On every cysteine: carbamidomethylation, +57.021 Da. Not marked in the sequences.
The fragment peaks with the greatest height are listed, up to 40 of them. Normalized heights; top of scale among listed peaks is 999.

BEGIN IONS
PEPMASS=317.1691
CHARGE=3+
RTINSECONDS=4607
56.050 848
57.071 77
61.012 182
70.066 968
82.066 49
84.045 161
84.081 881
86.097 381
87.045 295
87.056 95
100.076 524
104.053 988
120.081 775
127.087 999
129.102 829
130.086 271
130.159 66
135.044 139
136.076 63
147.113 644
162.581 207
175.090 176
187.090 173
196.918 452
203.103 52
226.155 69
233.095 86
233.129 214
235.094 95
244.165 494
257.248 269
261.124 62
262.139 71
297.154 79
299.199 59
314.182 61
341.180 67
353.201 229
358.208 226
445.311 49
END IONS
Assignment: KGQFMNPK
Confidence in the match: 95%
Modified residues: none; Formula: C42H68N12O11S; Error: +0.4 ppm; Backbone bonds with an ion: 4 of 7; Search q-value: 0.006; Source protein: 2-dehydro-3-deoxyphosphooctonate aldolase (kdsA, P56060); Residues: 131-138; Species: Helicobacter pylori; Neutral mass: 948.485 Da
Peaks accounted for: Imm-P at 70.066, Imm-Q-NH3 at 84.045, Imm-K-NH3 at 84.081, Imm-N at 87.056, Imm-M at 104.053, Imm-F at 120.081, y1-H2O at 129.102, y1-NH3 at 130.086, y1 at 147.113, y2-H2O at 226.155, y2 at 244.165, b3-NH3 at 297.154, b3 at 314.182, y3-NH3 at 341.180, y3 at 358.208

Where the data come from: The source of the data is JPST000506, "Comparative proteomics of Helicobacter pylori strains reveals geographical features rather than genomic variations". The sample: organism: Helicobacter pylori. Proteolytic enzyme: trypsin.